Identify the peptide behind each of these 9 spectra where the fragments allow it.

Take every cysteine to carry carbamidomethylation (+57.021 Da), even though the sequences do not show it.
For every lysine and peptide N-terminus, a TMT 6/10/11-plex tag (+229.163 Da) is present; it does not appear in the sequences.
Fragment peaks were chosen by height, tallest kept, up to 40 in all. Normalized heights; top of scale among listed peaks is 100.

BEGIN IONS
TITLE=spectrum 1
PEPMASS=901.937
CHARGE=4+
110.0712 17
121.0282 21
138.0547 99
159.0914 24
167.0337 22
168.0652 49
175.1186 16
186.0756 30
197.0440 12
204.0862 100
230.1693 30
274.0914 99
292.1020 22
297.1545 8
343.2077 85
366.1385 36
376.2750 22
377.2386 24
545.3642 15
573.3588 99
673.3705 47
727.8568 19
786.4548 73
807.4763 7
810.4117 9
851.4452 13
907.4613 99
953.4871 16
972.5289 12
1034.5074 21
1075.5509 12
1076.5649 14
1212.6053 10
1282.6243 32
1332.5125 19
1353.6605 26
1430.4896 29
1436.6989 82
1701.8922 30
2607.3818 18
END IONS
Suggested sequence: FPVPHNGSSEATLPAQMSTLHVS[+79.9663]PPPSADPAR (confidence 0.90)
Matched intensity: 36%
Residues whose order the peaks leave open: P2-V3, P4-H5, N6-S23, P25-D29, P30-A31
Matched peaks: y1 (175.1186); y3 (343.2077); y8 (810.4117); y9 (907.4613); b1 (377.2386); b3 (573.3588); b5 (807.4763); y11-H3PO4 (1075.5509); y12-H3PO4 (1212.6053); b12-NH3 (1436.6989); a3 (545.3642); internal-PAQ (297.1545); imm H (110.0712); tag ion (230.1693)

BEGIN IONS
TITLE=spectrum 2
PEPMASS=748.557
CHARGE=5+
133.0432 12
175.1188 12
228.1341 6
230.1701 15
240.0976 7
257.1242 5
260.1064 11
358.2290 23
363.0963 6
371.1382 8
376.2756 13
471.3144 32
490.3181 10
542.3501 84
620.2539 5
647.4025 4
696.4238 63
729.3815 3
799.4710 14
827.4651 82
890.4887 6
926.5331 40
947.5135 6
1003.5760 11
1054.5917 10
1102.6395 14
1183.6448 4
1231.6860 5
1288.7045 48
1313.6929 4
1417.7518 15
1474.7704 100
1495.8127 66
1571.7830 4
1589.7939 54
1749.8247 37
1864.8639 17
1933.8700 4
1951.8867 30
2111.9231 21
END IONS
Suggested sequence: QLAPGMVQQMQSVCSDCN[+0.9840]GEGEVINEKDR (confidence 0.99)
Matched intensity: 87%
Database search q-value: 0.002
Residues whose order the peaks leave open: P4-G5, Q9-M10, Q11-V13, N25-E26, K27-D28
Matched peaks: y1 (175.1188); y3 (647.4025); y5 (890.4887); y6 (1003.5760); y7 (1102.6395); y8 (1231.6860); y9 (1288.7045); y10 (1417.7518); y11 (1474.7704); y12 (1589.7939); y13 (1749.8247); y14 (1864.8639); y15 (1951.8867); y16 (2111.9231); b1 (358.2290); b2 (471.3144); b3 (542.3501); b5 (696.4238); b6 (827.4651); b7 (926.5331); b8 (1054.5917); b10 (1313.6929); y11-NH3^2 (729.3815); y12-H2O (1571.7830); y15-H2O (1933.8700); a6 (799.4710); internal-VQ (228.1341); internal-QQ (257.1242); internal-QM (260.1064); internal-CSD (363.0963); imm C(cam) (133.0432); tag ion (230.1701)

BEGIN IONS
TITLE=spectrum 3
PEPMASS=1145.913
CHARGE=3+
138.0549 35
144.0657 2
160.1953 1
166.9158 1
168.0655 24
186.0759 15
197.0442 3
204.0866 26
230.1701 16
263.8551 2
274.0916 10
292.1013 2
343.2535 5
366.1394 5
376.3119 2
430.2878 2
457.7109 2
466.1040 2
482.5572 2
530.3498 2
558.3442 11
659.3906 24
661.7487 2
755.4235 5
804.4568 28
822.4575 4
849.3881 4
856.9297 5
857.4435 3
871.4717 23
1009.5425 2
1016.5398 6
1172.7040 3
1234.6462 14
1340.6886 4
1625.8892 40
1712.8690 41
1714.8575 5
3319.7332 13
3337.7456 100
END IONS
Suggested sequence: LSGATPN[+0.9840]GEAAKS[+79.9663]PPTICQPDATGSSLLR (confidence 0.90)
Matched intensity: 41%
Residues whose order the peaks leave open: G3-A4, P6-N7, G8-S13, P14-Q19, P20-D21, A22-R29
Matched peaks: y8 (804.4568); y10 (1016.5398); y16 (1712.8690); y16^2 (856.9297); b1 (343.2535); b2 (430.2878); b4 (558.3442); b5 (659.3906); b7 (871.4717); b13-H3PO4 (1625.8892); a4 (530.3498); tag ion (230.1701)

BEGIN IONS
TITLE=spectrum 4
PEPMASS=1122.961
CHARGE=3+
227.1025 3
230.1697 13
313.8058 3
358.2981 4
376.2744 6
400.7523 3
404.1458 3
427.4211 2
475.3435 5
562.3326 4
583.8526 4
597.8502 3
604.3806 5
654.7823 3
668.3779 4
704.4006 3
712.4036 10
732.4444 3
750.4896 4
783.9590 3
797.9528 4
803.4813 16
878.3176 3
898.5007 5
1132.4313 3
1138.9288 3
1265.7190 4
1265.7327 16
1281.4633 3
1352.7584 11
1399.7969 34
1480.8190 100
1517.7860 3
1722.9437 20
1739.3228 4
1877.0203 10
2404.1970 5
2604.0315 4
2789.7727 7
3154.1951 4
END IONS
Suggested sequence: YKPEFAASAGIEATAPETGVIAQEVK selected as M+2 (confidence 0.99)
Matched intensity: 76%
Residues whose order the peaks leave open: Y1-K2, P3-F5, I11-E12, A13-A15, P16-I21
Matched peaks: y1 (376.2744); y2 (475.3435); y3 (604.3806); y4 (732.4444); y5 (803.4813); y11 (1399.7969); b2 (750.4896); b5^2 (562.3326); b6^2 (597.8502); b7 (1265.7327); b8 (1352.7584); b9^2 (712.4036); b10 (1480.8190); b12 (1722.9437); b14-H2O (1877.0203); internal-PE (227.1025); tag ion (230.1697)

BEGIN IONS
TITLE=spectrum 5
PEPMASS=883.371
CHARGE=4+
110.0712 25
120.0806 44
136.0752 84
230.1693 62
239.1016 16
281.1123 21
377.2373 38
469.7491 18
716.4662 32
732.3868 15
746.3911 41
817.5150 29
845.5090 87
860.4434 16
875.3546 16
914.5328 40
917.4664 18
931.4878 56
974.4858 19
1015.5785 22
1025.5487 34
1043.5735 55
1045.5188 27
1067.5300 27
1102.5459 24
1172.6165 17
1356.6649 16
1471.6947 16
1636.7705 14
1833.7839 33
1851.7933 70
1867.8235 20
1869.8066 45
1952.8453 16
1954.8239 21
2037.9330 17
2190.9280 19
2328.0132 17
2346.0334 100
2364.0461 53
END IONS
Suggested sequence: FPSGNQGGAGPSQGSGGGTGGS[+79.9663]VYTEDNDDDLYG selected as M+1 (confidence 0.25); alternatively FPSGNQGGAGPSQGSGGGTGGSVY[+79.9663]TEDNDDDLYG selected as M+1 (confidence 0.20); alternatively FPSGNQGGAGPSQGSGGGT[+79.9663]GGSVYTEDNDDDLYG selected as M+1 (confidence 0.15); alternatively FPSGNQGGAGPSQGSGGGTGGSVYT[+79.9663]EDNDDDLYG selected as M+1 (confidence 0.10)
Positional isomers that this scan does not fully resolve.
Matched peaks for the first candidate: y2 (239.1016); b1 (377.2373); b5 (732.3868); b6 (860.4434); b7 (917.4664); b8 (974.4858); b9 (1045.5188); b10 (1102.5459); b14 (1471.6947); imm F (120.0806); imm Y (136.0752); tag ion (230.1693)

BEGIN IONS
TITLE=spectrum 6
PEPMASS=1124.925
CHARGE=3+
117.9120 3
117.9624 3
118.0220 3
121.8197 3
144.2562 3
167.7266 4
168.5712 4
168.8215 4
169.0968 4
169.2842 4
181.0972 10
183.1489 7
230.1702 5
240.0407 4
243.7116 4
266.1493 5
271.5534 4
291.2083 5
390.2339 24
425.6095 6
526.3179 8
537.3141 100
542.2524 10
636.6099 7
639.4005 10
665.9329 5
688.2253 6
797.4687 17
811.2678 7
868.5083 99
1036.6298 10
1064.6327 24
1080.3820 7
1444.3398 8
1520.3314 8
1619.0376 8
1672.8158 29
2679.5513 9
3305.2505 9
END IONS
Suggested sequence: PAAGLSAAPVPTAPAAGAPLMDFGNDFVPPAPR (confidence 0.60)
Matched peaks: y5 (537.3141); y15 (1672.8158); b4 (526.3179); b5 (639.4005); b7 (797.4687); b8 (868.5083); b10 (1064.6327); a10 (1036.6298); internal-AP (169.0968); internal-PPA (266.1493); tag ion (230.1702)

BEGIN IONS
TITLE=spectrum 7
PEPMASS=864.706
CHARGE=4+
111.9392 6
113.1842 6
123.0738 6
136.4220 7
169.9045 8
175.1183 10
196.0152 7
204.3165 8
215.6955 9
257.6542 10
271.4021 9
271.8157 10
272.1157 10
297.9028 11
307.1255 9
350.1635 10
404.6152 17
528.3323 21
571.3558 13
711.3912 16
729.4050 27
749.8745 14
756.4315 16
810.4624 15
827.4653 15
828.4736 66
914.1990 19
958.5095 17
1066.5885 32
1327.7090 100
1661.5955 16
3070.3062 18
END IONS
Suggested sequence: QAVNSVQSGNLALAASAAAVDAGMAMAGQSPVLR (confidence 0.90)
Matched intensity: 57%
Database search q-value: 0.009
Residues whose order the peaks leave open: Q1-V3, N4-S5, Q7-L11, A12-A25, G28-Q29, S30-L33
Matched peaks: y1 (175.1183); y5 (571.3558); y7 (756.4315); y8 (827.4653); y9 (958.5095); b3 (528.3323); b5 (729.4050); b6 (828.4736); b11 (1327.7090); b5-H2O (711.3912); b6-H2O (810.4624)

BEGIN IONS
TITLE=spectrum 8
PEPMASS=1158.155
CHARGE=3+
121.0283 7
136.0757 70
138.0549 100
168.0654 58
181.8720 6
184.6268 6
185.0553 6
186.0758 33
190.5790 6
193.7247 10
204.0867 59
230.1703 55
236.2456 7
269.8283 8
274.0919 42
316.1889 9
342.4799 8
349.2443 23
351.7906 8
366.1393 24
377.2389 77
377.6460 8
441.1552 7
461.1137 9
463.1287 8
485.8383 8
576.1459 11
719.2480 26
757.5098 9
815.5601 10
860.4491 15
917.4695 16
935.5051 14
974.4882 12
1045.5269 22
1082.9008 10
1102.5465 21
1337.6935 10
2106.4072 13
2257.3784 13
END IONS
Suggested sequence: FPSGNQGGAGPSQGSGGGTGGSVYTEDNDDDLY[+79.9663] (confidence 0.20); alternatively FPSGNQGGAGPSQGSGGGTGGS[+79.9663]VYTEDNDDDLY (confidence 0.10); alternatively FPSGNQGGAGPSQGS[+79.9663]GGGTGGSVYTEDNDDDLY (confidence 0.05); alternatively FPSGNQGGAGPS[+79.9663]QGSGGGTGGSVYTEDNDDDLY (confidence 0.05)
Positional isomers that this scan does not fully resolve.
Matched peaks for the first candidate: b1 (377.2389); b6 (860.4491); b7 (917.4695); b8 (974.4882); b9 (1045.5269); b10 (1102.5465); a1 (349.2443); imm Y (136.0757); tag ion (230.1703)

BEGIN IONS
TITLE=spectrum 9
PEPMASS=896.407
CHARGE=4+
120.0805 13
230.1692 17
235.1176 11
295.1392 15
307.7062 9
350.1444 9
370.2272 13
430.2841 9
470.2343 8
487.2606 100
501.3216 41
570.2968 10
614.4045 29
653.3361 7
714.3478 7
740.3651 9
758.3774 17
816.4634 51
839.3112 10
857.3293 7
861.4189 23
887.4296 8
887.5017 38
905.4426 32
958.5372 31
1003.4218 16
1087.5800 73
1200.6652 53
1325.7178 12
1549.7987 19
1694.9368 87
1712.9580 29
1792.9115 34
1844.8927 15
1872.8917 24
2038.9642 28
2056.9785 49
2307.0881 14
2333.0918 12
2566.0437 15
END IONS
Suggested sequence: TVAISDAAQ[+0.9840]LPHDY[+79.9663]CTTPGGTLFST[+79.9663]TPGGTR (confidence 0.85)
Matched intensity: 57%
Residues whose order the peaks leave open: T1-V2, S5-D6, P11-D13, Y14-L22, F23-T26, P27-R31
Matched peaks: y5 (487.2606); y9 (1003.4218); b2 (430.2841); b3 (501.3216); b4 (614.4045); b6 (816.4634); b7 (887.5017); b8 (958.5372); b9 (1087.5800); b10 (1200.6652); b13 (1549.7987); y5-NH3 (470.2343); y6-H2O (570.2968); y8-H3PO4 (758.3774); y9-H3PO4 (905.4426); internal-PH (235.1176); internal-PHD (350.1444); imm F (120.0805); tag ion (230.1692)

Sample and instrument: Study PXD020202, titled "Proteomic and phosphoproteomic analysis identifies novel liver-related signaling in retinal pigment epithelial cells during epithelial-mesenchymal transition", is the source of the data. The sample material stems from Homo sapiens. The sample was digested using trypsin. Instrument | Q Exactive. Fragment peaks have been charge-reduced to 1+ wherever their charge could be determined.